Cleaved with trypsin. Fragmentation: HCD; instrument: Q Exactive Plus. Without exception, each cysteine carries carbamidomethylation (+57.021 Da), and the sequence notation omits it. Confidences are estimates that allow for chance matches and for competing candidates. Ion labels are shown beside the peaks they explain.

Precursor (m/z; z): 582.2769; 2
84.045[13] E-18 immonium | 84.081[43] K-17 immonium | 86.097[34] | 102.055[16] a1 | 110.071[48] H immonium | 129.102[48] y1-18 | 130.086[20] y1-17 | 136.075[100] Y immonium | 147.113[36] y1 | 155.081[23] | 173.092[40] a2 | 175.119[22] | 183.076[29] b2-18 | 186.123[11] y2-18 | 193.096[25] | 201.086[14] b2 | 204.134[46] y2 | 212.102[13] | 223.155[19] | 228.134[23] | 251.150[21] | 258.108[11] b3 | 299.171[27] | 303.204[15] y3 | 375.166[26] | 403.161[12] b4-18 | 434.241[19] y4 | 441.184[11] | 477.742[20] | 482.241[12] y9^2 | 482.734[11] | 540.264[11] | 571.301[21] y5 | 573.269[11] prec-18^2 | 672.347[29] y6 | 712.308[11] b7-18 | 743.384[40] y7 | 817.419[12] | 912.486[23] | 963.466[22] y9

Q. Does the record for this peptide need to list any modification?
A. No modification to report.

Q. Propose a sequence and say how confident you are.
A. EAGYATHMVGK - 0.99